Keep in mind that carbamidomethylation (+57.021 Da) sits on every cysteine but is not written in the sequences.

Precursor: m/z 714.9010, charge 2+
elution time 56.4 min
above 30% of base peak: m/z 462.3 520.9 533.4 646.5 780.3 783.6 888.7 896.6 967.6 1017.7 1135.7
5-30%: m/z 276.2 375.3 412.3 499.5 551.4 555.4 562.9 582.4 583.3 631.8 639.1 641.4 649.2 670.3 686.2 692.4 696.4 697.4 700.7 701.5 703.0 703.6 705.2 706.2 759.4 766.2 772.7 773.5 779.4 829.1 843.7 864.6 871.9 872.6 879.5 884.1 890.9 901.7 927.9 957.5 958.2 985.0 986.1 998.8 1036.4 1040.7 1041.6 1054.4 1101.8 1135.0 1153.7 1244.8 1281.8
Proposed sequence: ALNIEEIIASVKE
Estimated confidence: confident
Chemical formula: C63H109N15O22; Calculated mass: 1427.7872 Da; Precursor mass error: +0.2 ppm; Intensity explained: 51%; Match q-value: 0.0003; Protein match: Large ribosomal subunit protein bL12 (rplL, P02394); Termini: one end was not made by the enzyme; Residues whose order the peaks leave open: A1-L2, N3-I4
Interpreted peaks: y2 (276.2) | y3 (375.3) | b4 (412.3) | y4 (462.3) | y5 (533.4) | y6 (646.5) | b6 (670.3) | p-H2O 2+ (706.2) | y7 (759.4) | b7 (783.6) | b8-NH3 (879.5) | y8 (888.7) | b8 (896.6) | b9 (967.6) | y9 (1017.7) | b11-H2O (1135.7) | b11 (1153.7) | y11 (1244.8) | b12 (1281.8)

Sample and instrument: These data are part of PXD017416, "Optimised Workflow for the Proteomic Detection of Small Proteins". Organism of origin: Bacillus subtilis subsp. subtilis str. 168. Recorded for this sample: strain: 168 trp+; material: cells (intracellular proteins); extract: Arg-C digest; method: LTQ Orbitrap Elite, CID. Which fragmentation method? CID. Fragments were measured at unit resolution, so match them within 0.5 m/z.